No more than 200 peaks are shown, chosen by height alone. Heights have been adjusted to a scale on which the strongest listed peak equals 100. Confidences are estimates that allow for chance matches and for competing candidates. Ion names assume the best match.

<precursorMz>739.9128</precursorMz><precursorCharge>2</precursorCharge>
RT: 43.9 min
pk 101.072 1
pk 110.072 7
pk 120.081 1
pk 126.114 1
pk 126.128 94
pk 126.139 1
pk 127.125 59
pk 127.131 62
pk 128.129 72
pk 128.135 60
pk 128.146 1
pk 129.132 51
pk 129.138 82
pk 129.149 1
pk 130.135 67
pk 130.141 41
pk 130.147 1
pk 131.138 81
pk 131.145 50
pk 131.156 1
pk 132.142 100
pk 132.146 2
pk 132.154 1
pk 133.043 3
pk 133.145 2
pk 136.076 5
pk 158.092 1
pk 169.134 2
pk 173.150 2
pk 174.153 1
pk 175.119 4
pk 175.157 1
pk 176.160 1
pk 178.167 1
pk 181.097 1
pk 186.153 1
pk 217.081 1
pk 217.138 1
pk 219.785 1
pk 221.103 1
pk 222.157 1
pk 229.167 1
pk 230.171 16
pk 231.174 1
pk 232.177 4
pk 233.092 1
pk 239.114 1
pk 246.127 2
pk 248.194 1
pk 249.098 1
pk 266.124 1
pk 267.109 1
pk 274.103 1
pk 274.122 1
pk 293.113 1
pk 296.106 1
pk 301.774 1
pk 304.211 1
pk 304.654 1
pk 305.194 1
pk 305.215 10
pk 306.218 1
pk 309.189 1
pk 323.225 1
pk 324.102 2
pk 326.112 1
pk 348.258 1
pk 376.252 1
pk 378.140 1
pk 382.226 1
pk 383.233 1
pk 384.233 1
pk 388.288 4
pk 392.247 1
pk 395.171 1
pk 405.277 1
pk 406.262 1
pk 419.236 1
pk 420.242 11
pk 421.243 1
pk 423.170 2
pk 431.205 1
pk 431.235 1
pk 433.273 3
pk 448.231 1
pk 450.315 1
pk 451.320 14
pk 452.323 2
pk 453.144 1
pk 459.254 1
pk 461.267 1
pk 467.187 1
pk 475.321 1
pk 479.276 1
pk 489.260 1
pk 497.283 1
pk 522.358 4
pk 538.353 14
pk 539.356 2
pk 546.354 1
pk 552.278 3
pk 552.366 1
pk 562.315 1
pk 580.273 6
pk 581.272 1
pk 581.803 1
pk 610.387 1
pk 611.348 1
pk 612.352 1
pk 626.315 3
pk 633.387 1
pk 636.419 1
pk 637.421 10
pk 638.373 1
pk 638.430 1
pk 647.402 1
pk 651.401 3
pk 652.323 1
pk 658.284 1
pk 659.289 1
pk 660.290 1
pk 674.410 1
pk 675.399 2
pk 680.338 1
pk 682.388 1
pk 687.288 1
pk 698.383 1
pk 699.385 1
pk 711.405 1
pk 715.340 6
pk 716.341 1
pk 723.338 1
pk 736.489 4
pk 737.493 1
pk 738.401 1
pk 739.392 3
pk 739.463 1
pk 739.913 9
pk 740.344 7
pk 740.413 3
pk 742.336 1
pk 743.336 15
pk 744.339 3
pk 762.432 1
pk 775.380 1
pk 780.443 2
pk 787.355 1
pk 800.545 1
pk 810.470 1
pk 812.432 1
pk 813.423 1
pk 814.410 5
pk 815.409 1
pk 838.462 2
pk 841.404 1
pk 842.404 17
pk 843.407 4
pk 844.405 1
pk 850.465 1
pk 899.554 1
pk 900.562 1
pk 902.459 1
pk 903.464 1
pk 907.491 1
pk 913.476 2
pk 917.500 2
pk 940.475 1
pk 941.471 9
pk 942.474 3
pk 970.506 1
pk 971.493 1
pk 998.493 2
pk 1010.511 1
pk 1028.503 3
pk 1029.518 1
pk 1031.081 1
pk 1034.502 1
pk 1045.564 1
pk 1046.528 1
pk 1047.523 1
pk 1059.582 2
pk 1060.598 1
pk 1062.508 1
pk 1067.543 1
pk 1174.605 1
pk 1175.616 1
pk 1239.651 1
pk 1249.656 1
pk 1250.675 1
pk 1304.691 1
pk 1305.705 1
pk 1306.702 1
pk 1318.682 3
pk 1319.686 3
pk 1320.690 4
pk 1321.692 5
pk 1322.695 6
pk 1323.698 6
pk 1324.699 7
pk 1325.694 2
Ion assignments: reporter 126.128 | reporter 127.125 | reporter 127.131 | reporter 128.129 | reporter 128.135 | reporter 129.132 | reporter 129.138 | reporter 130.135 | reporter 130.141 | reporter 130.147 | reporter 131.138 | reporter 131.145 | reporter 132.142 | reporter 132.146 | reporter 132.154 | immonium C(cam) 133.043 | reporter 133.145 | immonium Y 136.076 | int. C(cam)Y-CO 296.106 | whole tag 305.215 | whole tag 13C 306.218 | int. C(cam)Y 324.102 | a1 392.247 | b1 420.242 | b1 13C 421.243 | int. C(cam)YV 423.170 | y1 451.320 | y1 13C 452.323 | y2 538.353 | y2 13C 539.356 | a2 552.278 | b2 580.273 | b2 13C 581.272 | y3 637.421 | a3 715.340 | a3 13C 716.341 | y4 736.489 | y4 13C 737.493 | precursor²⁺ 739.913 | precursor²⁺ 13C 740.413 | b3 743.336 | b3 13C 744.339 | a4 814.410 | a4 13C 815.409 | b4 842.404 | b4 13C 843.407 | b4 13C2 844.405 | y5 899.554 | y5 13C 900.562 | a5 913.476 | b5 941.471 | b5 13C 942.474 | b6 1028.503 | y6 1059.582
Best candidate: (tmtpro)-DC(cam)YVVSK(tmtpro)
Posterior probability: 99%
Mods: a TMTpro tag on the N-terminus, carbamidomethylation on C2 and a TMTpro tag on K7
Formula: C53[13C]14H109N11[15N]4O19S
Precursor mass error: +1.0 ppm
Matched intensity: 84%
Observed mass: 1477.811 Da
Order not shown by the fragments: none

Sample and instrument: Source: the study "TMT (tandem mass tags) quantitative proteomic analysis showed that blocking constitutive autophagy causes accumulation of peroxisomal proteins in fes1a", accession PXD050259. The sample material stems from Arabidopsis thaliana. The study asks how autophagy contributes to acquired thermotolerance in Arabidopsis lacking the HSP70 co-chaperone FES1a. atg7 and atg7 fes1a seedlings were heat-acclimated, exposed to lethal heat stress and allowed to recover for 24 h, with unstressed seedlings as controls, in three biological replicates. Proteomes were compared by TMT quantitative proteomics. Recorded for this sample: material: seedlings; medium: MS solid medium. Proteolysis: trypsin. Acquired on Q Exactive HF with HCD.